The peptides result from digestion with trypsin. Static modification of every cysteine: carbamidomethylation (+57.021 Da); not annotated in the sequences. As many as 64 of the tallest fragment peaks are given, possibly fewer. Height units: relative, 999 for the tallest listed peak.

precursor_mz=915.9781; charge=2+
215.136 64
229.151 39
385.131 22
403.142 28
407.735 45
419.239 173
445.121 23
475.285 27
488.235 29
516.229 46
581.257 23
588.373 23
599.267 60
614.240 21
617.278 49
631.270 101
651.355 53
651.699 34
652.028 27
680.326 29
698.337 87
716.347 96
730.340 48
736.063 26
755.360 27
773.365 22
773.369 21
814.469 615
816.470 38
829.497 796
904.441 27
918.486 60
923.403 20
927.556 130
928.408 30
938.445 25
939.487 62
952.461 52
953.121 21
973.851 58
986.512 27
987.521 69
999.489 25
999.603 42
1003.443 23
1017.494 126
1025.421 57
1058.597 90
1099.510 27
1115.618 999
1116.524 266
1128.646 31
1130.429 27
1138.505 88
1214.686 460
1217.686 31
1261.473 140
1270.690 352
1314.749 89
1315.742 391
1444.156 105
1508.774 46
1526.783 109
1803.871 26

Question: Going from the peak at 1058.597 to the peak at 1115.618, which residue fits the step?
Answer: Delta = 57.021; match: glycine (G) (residue mass 57.021).

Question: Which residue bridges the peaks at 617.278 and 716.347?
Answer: Gap: 99.069 | Match: valine (V) | Residue mass: 99.068

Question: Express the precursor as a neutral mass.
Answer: 1829.942 Da, obtained as 2 × (m/z − 1.00728).

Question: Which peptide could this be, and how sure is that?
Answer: {"EASDLTVGMIPELSLAGK": "99%"}

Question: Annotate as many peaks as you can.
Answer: 475.285 (y5), 588.373 (y6), 814.469 (y8), 927.556 (y9), 1058.597 (y10), 1115.618 (y11), 1214.686 (y12), 1315.742 (y13), 403.142 (b4), 516.229 (b5), 617.278 (b6), 716.347 (b7), 773.369 (b8), 1017.494 (b10), 385.131 (b4-H2O), 599.267 (b6-H2O), 698.337 (b7-H2O), 755.360 (b8-H2O), 999.489 (b10-H2O), 488.235 (a5)